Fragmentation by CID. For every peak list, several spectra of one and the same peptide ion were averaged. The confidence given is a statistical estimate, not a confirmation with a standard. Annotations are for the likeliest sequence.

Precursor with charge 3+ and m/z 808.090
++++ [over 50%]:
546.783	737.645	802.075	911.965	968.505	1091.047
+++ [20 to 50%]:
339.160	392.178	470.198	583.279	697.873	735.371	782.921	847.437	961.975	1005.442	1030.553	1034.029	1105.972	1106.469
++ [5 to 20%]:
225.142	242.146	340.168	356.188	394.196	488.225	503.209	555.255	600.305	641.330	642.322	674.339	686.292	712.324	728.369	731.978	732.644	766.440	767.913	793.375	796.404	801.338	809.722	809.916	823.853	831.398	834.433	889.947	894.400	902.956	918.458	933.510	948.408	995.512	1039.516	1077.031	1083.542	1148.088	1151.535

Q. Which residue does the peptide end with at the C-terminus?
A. R = arginine.

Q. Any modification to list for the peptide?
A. Negative.

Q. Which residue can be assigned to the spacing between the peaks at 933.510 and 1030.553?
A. The interval measures 97.043 and matches proline (P), residue mass 97.053.

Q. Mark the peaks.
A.
- 802.075: precursor-H2O^3+
- 911.965: y17^2+
- 968.505: y18^2+
- 1091.047: y20^2+
- 339.160: b3-NH3
- 847.437: y16^2+
- 782.921: y15^2+
- 583.279: b5-NH3
- 1030.553: y10
- 470.198: b4-NH3
- 735.371: y7
- 1034.029: y19^2+
- 697.873: y13^2+
- 834.433: y8
- 356.188: b3
- 641.330: y12^2+
- 712.324: b6-NH3
- 503.209: internal MLEE
- 600.305: b5
- 242.146: b2
- 933.510: y9
- 340.168: b3-NH3 13C
- 902.956: y17-H2O^2+
- 1039.516: b19^2+

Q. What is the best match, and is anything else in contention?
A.
#1 QLNMLEEGLINHPVVGFGELGR [secure]

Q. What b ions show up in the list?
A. b2, b3, b5 and b19.